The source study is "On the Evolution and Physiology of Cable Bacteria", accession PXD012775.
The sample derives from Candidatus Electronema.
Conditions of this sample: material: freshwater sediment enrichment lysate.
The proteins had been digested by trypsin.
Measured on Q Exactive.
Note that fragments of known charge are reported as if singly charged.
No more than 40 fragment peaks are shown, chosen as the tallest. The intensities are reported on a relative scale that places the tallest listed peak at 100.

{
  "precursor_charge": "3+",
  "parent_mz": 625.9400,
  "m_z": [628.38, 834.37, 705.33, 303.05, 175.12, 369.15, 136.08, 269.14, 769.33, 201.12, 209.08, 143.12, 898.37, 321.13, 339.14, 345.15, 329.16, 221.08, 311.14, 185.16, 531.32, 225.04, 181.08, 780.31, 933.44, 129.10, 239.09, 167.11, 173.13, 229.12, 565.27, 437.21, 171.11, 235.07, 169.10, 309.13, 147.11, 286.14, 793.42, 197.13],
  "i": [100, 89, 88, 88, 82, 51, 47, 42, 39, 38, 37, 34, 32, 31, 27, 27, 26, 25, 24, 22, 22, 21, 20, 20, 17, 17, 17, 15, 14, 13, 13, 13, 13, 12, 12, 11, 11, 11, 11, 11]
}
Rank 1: SM(ox)ETSLDVVEGM(ox)QFDR, probability 0.90
Modifications: oxidation on M2 and oxidation on M12 | Molecular formula: C76H122N20O31S2 | Monoisotopic mass: 1874.8026 Da | Mass error: -2.4 ppm | Bonds covered: 7 of 15 | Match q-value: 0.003 | Precursor neutral mass: 1874.798 Da
Fragment ions:
- y1 +R, 175.12
- y3 +FD, 437.21
- y4 +Q, 565.27
- y6 +GM(ox), 769.33
- y7 +E, 898.37
- b2 +SM(ox), 235.07
- b7, 780.31
- y6-CH4SO, 705.33
- y7-CH4SO, 834.37
- y8-CH4SO, 933.44